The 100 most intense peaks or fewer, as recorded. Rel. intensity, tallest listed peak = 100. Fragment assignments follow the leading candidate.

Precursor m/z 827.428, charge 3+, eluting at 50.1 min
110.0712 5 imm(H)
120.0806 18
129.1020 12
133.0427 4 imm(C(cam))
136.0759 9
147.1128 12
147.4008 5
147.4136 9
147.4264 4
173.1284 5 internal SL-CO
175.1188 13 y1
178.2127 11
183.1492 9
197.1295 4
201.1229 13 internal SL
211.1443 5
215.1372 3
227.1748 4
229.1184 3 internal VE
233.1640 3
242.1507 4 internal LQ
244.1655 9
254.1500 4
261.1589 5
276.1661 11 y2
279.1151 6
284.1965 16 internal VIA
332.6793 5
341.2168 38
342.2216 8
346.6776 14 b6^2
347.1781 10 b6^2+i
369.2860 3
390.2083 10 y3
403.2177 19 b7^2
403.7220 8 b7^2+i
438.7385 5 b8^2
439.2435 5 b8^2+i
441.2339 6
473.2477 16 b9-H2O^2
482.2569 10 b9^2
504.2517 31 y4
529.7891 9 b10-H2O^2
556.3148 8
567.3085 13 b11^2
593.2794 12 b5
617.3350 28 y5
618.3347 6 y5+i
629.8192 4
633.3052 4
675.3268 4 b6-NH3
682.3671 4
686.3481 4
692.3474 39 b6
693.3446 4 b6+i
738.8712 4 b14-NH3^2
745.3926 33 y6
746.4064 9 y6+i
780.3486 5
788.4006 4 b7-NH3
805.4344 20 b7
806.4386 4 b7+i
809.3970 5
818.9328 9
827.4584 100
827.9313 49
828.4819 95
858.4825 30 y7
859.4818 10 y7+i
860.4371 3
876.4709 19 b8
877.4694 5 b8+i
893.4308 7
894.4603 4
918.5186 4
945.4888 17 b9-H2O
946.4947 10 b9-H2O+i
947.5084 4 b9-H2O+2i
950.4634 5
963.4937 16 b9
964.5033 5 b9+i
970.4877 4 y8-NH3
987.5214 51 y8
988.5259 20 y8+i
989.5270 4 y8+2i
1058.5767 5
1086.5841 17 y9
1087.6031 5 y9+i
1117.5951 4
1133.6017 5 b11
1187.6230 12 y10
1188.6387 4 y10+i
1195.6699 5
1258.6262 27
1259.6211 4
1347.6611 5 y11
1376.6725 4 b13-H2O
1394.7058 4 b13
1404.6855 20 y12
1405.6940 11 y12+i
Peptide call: HNLNNVIASLGC(+57.02)TVELQINNTR - 0.99
Chemical formula: C103H174N34O35S | Explained intensity: 55% | Cleavages seen: 17 of 21 | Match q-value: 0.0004 | Observed mass: 2479.262 Da

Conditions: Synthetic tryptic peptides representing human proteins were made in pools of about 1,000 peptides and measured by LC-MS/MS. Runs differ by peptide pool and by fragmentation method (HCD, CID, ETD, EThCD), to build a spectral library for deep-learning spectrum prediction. Sample details: run type: standard; material: synthetic tryptic peptide pool. Spectra from Orbitrap Fusion ETD, fragmentation method HCD. Sample: chemically synthesised peptides.